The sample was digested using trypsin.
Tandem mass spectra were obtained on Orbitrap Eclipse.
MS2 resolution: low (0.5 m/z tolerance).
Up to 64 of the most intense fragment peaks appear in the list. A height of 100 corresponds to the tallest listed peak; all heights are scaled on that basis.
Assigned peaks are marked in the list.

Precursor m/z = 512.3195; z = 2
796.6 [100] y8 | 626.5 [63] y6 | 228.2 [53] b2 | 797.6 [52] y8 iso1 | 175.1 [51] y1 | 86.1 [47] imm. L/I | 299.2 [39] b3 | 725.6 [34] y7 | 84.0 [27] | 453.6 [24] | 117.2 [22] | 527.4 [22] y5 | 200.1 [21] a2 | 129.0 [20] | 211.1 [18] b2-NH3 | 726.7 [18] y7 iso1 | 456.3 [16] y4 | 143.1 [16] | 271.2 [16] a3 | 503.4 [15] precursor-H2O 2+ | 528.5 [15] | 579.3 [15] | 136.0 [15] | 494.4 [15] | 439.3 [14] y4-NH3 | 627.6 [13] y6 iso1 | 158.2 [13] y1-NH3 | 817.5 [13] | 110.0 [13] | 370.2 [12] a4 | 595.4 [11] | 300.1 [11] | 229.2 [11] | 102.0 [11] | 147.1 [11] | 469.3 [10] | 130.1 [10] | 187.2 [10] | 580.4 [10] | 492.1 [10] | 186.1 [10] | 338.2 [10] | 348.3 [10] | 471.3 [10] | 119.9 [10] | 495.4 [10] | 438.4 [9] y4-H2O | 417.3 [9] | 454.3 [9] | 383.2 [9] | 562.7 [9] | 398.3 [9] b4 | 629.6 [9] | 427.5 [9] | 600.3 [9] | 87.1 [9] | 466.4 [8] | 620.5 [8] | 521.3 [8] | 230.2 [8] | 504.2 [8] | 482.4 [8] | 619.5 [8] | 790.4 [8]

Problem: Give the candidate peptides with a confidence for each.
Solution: VQAVVAPIAR
Confidence: 0.99

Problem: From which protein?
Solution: NUP210 Ig-like domain-containing protein (TGME49_297745, S8GJZ6), residues 254 to 263.

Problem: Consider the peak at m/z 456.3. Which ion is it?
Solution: At m/z 456.3 the ion is y4, which denotes the last 4 residues (PIAR), charge 1+.

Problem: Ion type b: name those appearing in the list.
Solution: b2, b3 and b4.